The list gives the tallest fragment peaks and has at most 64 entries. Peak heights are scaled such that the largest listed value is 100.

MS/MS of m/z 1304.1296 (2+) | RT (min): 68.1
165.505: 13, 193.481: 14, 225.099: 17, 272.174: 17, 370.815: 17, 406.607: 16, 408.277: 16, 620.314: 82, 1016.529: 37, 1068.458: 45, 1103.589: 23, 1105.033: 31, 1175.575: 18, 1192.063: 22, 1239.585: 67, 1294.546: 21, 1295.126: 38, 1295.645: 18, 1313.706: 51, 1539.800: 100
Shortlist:
  SHSSPEGKEEPEPLSPELEYIPR: 90%
Mods: none
Elemental formula: C114H175N29O41
Precursor mass error: -2.1 ppm
Share of listed intensity explained: 56%
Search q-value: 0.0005
Source protein: Probable thioesterase PNKD (PNKD, Q8N490)
Location: 43-65
Species: Homo sapiens
Neutral mass: 2606.245 Da
Termini: one end was not made by the enzyme
Order not fixed by the main ion series: S1-H2, S3-E10, P11-E12, P13-L14, P16-I21, P22-R23
Assigned peaks:
165.505: 13 <unassigned>, 193.481: 14 <unassigned>, 225.099: 17 <b2>, 272.174: 17 <y2>, 370.815: 17 <unassigned>, 406.607: 16 <unassigned>, 408.277: 16 <unassigned>, 620.314: 82 <unassigned>, 1016.529: 37 <y8>, 1068.458: 45 <b10>, 1103.589: 23 <y9>, 1105.033: 31 <unassigned>, 1175.575: 18 <unassigned>, 1192.063: 22 <y21²⁺>, 1239.585: 67 <unassigned>, 1294.546: 21 <b12>, 1295.126: 38 <parent-H2O²⁺>, 1295.645: 18 <unassigned>, 1313.706: 51 <y11>, 1539.800: 100 <y13>

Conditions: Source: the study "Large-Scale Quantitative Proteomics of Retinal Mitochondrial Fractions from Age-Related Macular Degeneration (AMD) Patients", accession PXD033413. The sample derives from Homo sapiens. Recorded for this sample: material: retinal pigment epithelium, organelle-enriched fraction; clinical group: early AMD (Minnesota Grading System stage 2). The proteins were cleaved with trypsin. Tandem mass spectra were obtained on Orbitrap Fusion Lumos.